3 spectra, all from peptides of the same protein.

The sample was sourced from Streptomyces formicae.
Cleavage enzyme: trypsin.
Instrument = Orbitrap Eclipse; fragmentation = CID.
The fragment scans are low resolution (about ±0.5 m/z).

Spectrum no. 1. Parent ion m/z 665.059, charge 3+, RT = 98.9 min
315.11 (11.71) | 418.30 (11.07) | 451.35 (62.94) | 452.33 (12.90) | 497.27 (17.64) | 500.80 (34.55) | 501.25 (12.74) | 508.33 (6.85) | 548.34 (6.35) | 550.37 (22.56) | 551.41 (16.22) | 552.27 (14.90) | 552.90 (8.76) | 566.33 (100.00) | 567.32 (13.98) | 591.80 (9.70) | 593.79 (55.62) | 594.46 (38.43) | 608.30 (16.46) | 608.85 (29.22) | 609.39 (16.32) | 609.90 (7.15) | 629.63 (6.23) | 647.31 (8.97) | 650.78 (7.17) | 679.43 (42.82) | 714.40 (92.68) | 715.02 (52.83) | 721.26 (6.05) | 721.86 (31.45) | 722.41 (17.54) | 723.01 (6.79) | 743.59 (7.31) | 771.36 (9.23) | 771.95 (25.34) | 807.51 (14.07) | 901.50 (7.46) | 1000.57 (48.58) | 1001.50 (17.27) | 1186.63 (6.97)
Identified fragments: 451.35 = y1 +K[TMTpro] | 566.33 = y2 +D | 679.43 = y3 +I | 807.51 = y4 +Q | 418.30 = b1 +[TMTpro]-L | 901.50 = b6 | 1000.57 = b7 +V | 500.80 = b7^2 | 1186.63 = b8 +W | 593.79 = b8^2 | 714.40 = b10^2 +QI | 771.95 = b11^2 +D | 548.34 = y2-18 | 497.27 = y5^2 or b2-18 | 452.33 = y1 M+1 | 567.32 = y2 M+1 | 1001.50 = b7 M+1
Shortlist:
1. [TMTpro]-LPSLADVWQIDK[TMTpro] [secure, 99%]

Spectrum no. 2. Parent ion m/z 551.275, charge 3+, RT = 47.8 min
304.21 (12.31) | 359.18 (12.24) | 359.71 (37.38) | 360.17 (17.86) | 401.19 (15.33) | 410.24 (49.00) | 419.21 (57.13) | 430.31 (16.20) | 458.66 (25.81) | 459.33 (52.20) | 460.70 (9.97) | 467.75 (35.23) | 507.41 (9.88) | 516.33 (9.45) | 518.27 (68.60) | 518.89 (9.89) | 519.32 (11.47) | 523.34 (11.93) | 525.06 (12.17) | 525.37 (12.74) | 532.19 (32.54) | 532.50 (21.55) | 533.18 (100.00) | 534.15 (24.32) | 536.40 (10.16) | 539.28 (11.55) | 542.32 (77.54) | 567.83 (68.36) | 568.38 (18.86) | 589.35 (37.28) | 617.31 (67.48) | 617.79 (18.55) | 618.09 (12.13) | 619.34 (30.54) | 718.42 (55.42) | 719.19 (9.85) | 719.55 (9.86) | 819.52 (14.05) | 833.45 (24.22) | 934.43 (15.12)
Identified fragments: 304.21 = y2 +ER | 419.21 = y3 +D | 518.27 = y4 +V | 589.35 = y5 +A | 359.71 = y6^2 +E | 833.45 = y7 +D | 619.34 = b4 | 819.52 = b6 +VT | 410.24 = b6^2 | 532.19 = b8^2 +DE | 567.83 = b9^2 +A | 617.31 = b10^2 +V | 523.34 = b8-18^2 | 401.19 = y3-18 or b6-18^2 | 467.75 = y8^2 or b7^2 | 718.42 = b5 or y6 | 934.43 = y8 or b7
Shortlist:
1. [TMTpro]-AGADVTDEAVDER [secure, 99%]

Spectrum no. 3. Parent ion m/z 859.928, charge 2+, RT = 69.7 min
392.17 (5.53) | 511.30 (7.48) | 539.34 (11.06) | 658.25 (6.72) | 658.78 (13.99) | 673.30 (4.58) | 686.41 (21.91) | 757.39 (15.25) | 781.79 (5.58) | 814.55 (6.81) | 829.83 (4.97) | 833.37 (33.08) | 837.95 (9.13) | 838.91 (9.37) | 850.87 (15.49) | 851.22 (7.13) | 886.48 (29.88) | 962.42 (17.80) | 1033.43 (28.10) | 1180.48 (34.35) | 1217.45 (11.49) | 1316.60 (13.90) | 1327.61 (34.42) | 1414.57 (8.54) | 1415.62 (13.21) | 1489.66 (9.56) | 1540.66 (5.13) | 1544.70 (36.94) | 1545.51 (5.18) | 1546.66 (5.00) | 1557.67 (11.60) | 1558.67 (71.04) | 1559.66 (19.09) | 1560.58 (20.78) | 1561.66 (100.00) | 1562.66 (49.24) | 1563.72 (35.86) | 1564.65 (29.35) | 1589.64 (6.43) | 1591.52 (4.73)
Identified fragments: 673.30 = y6 | 833.37 = y7 +C[Carbamidomethyl] | 962.42 = y8 +E | 1033.43 = y9 +A | 1180.48 = y10 +F | 1327.61 = y11 +F | 392.17 = b1 +[TMTpro]-S | 539.34 = b2 +F | 686.41 = b3 +F | 757.39 = b4 +A | 886.48 = b5 +E | 1217.45 = b8 +C[Carbamidomethyl]GN | 1316.60 = b9 +V | 1415.62 = b10 +V | 1544.70 = b11 +E | 511.30 = a2 | 658.25 = a3 | 850.87 = precursor-18^2 | 1545.51 = b11 M+1
Shortlist:
1. [TMTpro]-SFFAEC[Carbamidomethyl]GNVVER [secure, 99%]

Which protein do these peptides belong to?
Acyl-CoA synthetase (KY5_2116, A0A291Q6R7).

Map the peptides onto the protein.
LPSLADVWQIDK (139-150), AGADVTDEAVDER (159-171), SFFAECGNVVER (202-213).

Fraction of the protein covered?
Coverage by residue: 37 of 598 (6%).